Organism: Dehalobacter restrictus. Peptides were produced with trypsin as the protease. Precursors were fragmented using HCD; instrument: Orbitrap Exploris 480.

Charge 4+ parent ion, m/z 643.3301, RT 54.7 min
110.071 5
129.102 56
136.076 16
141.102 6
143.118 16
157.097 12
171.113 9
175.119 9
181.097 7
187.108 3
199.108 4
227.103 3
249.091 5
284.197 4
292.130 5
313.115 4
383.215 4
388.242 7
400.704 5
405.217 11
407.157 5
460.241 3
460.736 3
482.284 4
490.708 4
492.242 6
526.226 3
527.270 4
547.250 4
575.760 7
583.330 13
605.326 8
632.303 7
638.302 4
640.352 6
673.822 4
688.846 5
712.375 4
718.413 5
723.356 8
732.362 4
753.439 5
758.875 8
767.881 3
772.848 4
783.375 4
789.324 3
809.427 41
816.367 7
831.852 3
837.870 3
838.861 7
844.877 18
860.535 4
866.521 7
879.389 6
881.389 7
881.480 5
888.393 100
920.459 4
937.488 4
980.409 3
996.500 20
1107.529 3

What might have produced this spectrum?
1. AVIMC(cam)DSHHVILSAVQPETVAHR [99%]

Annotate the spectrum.
175.12 y1+; 383.22 y3+; 482.28 y4+; 583.33 y5+; 712.38 y6+; 809.43 y7+; 405.22 y7++; 937.49 y8+; 171.11 b2+; 284.20 b3+; 526.23 b9++; 575.76 b10++; 632.30 b11++; 688.85 b12++; 732.36 b13++; 767.88 b14++; 920.46 y8-NH3+; 460.24 y8-H2O++; 460.74 y8-NH3++; 723.36 b13-H2O++; 758.88 b14-H2O++; 143.12 a2+; 110.07 imm. H
Apparently also in the isolation window: M(ox)TGILILAHGSR/2 at m/z 642.86, with 249.09 b2+; 527.27 y5+; 640.35 y6+; 753.44 y7+; 866.52 y8+